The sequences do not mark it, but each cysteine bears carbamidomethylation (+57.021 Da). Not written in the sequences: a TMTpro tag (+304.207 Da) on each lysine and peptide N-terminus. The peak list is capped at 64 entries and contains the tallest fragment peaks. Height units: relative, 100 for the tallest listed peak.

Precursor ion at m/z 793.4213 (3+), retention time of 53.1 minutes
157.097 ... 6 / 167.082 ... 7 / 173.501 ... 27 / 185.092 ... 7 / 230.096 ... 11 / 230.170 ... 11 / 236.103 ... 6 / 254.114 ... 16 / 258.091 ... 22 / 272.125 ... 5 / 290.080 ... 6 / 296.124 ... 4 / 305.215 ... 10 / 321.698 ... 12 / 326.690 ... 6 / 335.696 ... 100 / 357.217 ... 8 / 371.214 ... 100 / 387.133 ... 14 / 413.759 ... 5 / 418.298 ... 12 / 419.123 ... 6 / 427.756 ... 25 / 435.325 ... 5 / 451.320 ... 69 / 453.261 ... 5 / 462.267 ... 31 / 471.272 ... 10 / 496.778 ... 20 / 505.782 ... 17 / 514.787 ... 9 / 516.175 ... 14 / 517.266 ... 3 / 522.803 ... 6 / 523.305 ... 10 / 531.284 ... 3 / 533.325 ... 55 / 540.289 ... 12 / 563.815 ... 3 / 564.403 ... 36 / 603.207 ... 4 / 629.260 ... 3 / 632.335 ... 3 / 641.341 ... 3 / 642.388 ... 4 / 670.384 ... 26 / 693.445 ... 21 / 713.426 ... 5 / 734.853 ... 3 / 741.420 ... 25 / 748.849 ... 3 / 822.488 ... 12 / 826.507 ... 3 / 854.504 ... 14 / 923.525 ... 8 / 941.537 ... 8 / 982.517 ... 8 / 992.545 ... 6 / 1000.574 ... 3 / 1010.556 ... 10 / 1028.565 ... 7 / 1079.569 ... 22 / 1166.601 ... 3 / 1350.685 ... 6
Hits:
1. LDHALSSPSSPCEEIK [99%]
PTMs: only the fixed ones
Molecular formula: C90[13C]14H170N22[15N]4O34S
Monoisotopic mass: 2377.2445 Da
Explained intensity: 85%
Bond coverage: 14 of 15
Source protein: Phytanoyl-CoA hydroxylase-interacting protein-like (Phyhipl, Q6AYN4)
Taxon: Rattus norvegicus
Observed mass: 2377.242 Da
Order not shown by the fragments: P8-S9
Peak identities:
335.70 b3²⁺
371.21 b4²⁺
451.32 y1
533.33 b2
564.40 y2
462.27 b6-H2O²⁺
670.38 b3
427.76 b5²⁺
741.42 b4
1079.57 y6
258.09 internal-PC
693.45 y3
505.78 b7-H2O²⁺
254.11 internal-SSP-H2O
516.18 internal-PCEE
854.50 b5
387.13 internal-PCE
822.49 y4
418.30 b1
540.29 y6²⁺
230.10 internal-PC-CO
1010.56 b7-H2O
305.22 whole tag
471.27 b6²⁺
514.79 b7²⁺
982.52 y5
923.53 b6-H2O
941.54 b6
185.09 internal-SP
167.08 internal-SP-H2O
1028.57 b7
157.10 internal-SP-CO
290.08 internal-CE
419.12 internal-CEE
326.69 b3-H2O²⁺
1350.69 y9
713.43 a4
272.13 internal-SSP
642.39 a3
1000.57 a7
629.26 internal-PCEEI
1166.60 y7
641.34 b10-H2O²⁺
531.28 y6-H2O²⁺
826.51 a5

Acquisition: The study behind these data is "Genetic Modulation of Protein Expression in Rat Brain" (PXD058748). The sample is from Rattus norvegicus. Sample details: material: whole brain. enzyme=trypsin. MS instrument: Orbitrap Fusion | fragmentation: HCD.